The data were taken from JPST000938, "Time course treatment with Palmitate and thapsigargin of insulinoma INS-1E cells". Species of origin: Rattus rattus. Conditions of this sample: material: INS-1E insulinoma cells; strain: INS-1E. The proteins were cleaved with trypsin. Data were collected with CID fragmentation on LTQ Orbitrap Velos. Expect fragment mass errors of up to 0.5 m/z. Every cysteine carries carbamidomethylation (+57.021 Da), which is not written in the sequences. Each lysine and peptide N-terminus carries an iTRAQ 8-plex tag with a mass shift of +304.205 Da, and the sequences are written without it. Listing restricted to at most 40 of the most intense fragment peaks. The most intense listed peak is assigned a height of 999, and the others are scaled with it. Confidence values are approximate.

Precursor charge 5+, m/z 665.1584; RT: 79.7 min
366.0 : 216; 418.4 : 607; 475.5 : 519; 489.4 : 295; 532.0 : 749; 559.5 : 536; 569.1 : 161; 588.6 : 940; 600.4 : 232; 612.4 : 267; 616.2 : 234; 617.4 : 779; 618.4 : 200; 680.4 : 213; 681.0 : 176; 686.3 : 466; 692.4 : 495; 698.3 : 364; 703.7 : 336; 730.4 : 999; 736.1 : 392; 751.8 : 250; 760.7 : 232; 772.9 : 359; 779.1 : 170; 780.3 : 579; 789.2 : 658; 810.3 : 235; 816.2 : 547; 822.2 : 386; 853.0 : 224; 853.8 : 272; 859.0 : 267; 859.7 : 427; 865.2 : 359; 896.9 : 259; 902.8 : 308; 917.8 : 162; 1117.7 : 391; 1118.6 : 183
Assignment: IAQLEEELEEEQGNTELINDRLK 99%
Elemental formula: C128[13C]14H237N37[15N]2O51; Precursor error: -0.1 ppm; Bonds covered: 17 of 22; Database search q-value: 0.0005; Source protein: Myosin-9 (Myh9, A0A8J8XU90); Observed mass: 3320.756 Da; Order not fixed by the main ion series: T15-E16, N19-K23
Ion assignments:
- b4 2+, 366.0
- b1, 418.4
- y5 2+, 475.5
- b2, 489.4
- y6 2+, 532.0
- y12 3+, 569.1
- y7 2+, 588.6
- b3-NH3, 600.4
- y13 3+, 612.4
- b3, 617.4
- b3 13C, 618.4
- b9 2+, 680.4
- y15 3+, 698.3
- y9 2+, 703.7
- y16 3+, 736.1
- y10 2+, 760.7
- y17 3+, 779.1
- y11 2+, 789.2
- y18 3+, 822.2
- y12 2+, 853.0
- b5, 859.7
- y20 3+, 902.8
- y13 2+, 917.8
- b7, 1117.7
- b7 13C, 1118.6